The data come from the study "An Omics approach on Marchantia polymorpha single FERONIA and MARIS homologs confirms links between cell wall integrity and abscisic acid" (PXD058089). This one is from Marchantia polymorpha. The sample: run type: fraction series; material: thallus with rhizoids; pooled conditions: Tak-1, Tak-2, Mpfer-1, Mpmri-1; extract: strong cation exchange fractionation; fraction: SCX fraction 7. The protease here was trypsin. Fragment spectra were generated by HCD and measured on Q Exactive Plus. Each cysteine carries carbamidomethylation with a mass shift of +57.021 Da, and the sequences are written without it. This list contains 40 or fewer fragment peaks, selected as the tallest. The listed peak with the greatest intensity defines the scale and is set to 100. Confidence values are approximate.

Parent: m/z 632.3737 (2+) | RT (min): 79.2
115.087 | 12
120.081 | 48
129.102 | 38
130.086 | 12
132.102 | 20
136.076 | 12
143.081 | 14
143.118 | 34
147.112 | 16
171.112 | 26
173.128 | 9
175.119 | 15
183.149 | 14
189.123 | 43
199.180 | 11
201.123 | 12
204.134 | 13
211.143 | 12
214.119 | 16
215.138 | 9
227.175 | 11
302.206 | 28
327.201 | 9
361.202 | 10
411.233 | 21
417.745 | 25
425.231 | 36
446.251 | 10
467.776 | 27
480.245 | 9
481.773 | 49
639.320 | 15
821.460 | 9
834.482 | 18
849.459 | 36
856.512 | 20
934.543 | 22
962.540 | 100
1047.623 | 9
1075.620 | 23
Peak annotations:
  132.102 y1 +L
  189.123 y2 +G
  302.206 y3 +I
  639.320 b6
  849.459 b8 +PI
  425.231 b8^2
  962.540 b9 +I
  481.773 b9^2
  1075.620 b10 +I
  171.112 y2-H2O
  821.460 a8
  934.543 a9
  1047.623 a10
  183.149 internal-PI-CO
  199.180 internal-II-CO
  211.143 internal-PI
  227.175 internal-II
Potential peptides: {"AGPEQRPIIIGL": "85%", "something unlisted": "15%"}
Modifications: none
Chemical formula: C57H98N16O16
Calculated mass: 1262.7347 Da
Precursor mass error: -1.4 ppm
Share of listed intensity explained: 53%
Backbone bonds with an ion: 5 of 11
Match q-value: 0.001
Protein's organism: Marchantia polymorpha
Termini: one end was not made by the enzyme